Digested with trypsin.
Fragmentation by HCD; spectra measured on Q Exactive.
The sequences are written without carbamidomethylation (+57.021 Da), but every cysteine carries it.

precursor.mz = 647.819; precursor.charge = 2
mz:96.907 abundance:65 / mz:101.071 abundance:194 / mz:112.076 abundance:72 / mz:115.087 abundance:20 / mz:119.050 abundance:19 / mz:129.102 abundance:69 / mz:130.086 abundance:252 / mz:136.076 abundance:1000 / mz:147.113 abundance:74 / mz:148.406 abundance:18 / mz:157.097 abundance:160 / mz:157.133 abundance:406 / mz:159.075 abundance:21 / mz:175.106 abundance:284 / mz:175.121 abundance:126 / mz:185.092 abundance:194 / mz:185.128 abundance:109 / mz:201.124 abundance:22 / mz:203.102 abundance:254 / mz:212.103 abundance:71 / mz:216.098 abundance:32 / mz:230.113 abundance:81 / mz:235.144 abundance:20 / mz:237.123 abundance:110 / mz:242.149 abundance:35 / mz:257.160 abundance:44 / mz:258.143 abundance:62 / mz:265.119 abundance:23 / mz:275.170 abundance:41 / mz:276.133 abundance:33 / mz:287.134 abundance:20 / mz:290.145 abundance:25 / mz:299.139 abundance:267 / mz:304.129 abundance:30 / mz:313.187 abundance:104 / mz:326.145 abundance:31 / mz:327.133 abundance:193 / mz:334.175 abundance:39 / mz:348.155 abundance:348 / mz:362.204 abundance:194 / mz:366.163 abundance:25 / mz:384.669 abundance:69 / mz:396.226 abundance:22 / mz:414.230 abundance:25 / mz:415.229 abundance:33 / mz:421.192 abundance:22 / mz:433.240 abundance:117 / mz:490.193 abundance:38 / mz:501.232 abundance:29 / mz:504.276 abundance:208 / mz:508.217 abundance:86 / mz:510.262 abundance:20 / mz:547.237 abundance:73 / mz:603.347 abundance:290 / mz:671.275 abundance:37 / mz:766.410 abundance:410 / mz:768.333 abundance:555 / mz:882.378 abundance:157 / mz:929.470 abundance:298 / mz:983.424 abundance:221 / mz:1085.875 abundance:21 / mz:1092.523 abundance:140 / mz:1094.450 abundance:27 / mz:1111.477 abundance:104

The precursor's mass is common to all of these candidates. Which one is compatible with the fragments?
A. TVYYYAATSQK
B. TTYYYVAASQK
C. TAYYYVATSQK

Choice B (TTYYYVAASQK). A count of matched b and y ions gives 4 for A, 11 for B and 3 for C.

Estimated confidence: very high, 99%
Interpreted peaks:
101.071	immonium Q
129.102	y1-H2O
130.086	y1-NH3
136.076	immonium Y
147.113	y1
159.075	AS internal
175.106	a2
185.092	b2-H2O
203.102	b2
212.103	AAS-H2O internal
216.098	SQ internal
230.113	AAS internal
237.123	TY-CO internal
242.149	VAA internal
257.160	y2-H2O
258.143	y2-NH3
265.119	TY internal
275.170	y2
287.134	ASQ internal
299.139	YY-CO internal
327.133	YY internal
334.175	YVA internal
348.155	b3-H2O
362.204	y3
366.163	b3
415.229	y4-H2O
433.240	y4
490.193	YYY internal
504.276	y5
603.347	y6
766.410	y7
929.470	y8
1092.523	y9